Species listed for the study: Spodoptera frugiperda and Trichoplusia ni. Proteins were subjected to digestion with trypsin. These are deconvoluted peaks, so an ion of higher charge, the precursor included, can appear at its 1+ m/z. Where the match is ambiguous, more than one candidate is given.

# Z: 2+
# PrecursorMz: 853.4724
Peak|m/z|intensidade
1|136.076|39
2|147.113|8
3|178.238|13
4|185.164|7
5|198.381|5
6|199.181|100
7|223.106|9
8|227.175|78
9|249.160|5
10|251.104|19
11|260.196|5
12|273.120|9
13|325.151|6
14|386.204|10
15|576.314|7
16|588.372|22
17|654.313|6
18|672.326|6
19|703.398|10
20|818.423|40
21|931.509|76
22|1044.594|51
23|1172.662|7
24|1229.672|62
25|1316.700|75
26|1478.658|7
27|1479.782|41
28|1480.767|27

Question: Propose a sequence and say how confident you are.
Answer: IIYSGQLLDDNTILK - very high

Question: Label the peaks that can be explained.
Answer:
- y1, 147.113
- y2, 260.196
- y5, 588.372
- y6, 703.398
- y7, 818.423
- y8, 931.509
- y9, 1044.594
- y10, 1172.662
- y11, 1229.672
- y12, 1316.700
- b2, 227.175
- a2, 199.181
- internal YS-CO, 223.106
- internal YS, 251.104
- internal SGQ, 273.120
- internal SGQL, 386.204
- immonium Y, 136.076

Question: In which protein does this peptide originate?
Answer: Homocysteine-responsive endoplasmic reticulum-resident ubiquitin-like domain member 2 protein (LOC118279307, A0A9R0DID0, Spodoptera frugiperda), residues 52 to 66; number of other genes with the same peptide: 2.

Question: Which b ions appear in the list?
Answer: b2.

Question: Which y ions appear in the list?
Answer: y1, y2, y5, y6, y7, y8, y9, y10, y11 and y12.

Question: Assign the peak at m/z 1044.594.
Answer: What appears at m/z 1044.594 is y9, namely the last 9 residues (LLDDNTILK), charge 1+.